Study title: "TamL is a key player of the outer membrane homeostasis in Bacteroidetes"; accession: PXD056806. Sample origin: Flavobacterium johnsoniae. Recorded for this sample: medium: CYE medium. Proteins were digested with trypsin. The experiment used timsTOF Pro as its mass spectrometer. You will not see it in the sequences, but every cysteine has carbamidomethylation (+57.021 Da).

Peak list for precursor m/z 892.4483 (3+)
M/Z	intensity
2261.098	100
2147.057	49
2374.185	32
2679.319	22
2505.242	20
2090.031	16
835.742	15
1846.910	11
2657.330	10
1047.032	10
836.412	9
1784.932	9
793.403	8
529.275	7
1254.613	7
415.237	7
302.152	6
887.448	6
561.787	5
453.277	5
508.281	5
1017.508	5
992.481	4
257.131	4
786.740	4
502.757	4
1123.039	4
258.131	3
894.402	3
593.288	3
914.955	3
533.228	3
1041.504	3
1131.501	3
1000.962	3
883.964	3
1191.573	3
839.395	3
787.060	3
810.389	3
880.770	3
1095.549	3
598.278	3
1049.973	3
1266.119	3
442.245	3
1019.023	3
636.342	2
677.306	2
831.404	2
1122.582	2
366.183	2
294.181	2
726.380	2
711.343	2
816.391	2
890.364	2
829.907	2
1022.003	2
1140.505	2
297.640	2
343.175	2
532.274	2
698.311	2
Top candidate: GIMLNGGSVQHMSQLTQQEKDVFK (confidence 90%)
Chemical formula: C114H187N33O37S2
Calculated mass: 2674.3207 Da
Intensity explained: 60%
Protein match: Ribonucleoside-diphosphate reductase, alpha chain (Fjoh_4065, A5FCJ4)
Position in protein: 463-486
Species: Flavobacterium johnsoniae
Observed mass: 2674.323 Da
Explained peaks:
y2: 294.181
y4: 508.281
y9: 1122.582
y9++: 561.787
y15: 1846.910
y18: 2090.031
y19: 2147.057
y20: 2261.098
y21: 2374.185
y22: 2505.242
y22+++: 835.742
b3: 302.152
b4: 415.237
b5: 529.275
b22++: 1191.573
y8-NH3++: 502.757
y15-H2O++: 914.955